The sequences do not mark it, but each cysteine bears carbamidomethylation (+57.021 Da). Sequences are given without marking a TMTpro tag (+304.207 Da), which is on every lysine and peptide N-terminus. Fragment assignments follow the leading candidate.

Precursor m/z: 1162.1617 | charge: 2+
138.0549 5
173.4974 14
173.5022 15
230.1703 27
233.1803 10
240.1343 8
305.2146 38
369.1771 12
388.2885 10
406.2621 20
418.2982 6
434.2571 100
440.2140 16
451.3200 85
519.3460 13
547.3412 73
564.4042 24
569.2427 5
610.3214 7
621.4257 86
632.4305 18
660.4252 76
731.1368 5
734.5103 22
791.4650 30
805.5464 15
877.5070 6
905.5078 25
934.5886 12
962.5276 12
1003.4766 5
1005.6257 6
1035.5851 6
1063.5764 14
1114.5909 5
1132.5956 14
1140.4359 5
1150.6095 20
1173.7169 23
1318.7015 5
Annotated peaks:
434.2571,b1
621.4257,y3
451.3200,y1
660.4252,b3
547.3412,b2
305.2146,tag ion
791.4650,b4
905.5078,b5
564.4042,y2
1173.7169,y9
734.5103,y4
1150.6095,b8
406.2621,a1
632.4305,a3
440.2140,int PAAEA
805.5464,y5
1132.5956,b8-H2O
1063.5764,b7
519.3460,a2
369.1771,int PAAE
934.5886,y6
962.5276,b6
240.1343,int PAA
1005.6257,y7
1035.5851,a7
1318.7015,b10
Peptide: ELLMNGTSPAAEAIGLK - firm, 99%
Modified residues: only the fixed ones
Theoretical neutral mass: 2322.3114 Da
Mass error: -1.1 ppm
Matched intensity: 86%
Backbone bonds with an ion: 15 of 16
Observed mass: 2322.309 Da
Order taken from the database: P9-A10

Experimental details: Material from Rattus norvegicus was analysed. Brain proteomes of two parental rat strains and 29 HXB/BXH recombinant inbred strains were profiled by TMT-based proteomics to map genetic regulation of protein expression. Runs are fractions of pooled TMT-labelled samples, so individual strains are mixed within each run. The sample: material: whole brain. Enzyme: trypsin. Data were collected with HCD fragmentation on Orbitrap Fusion.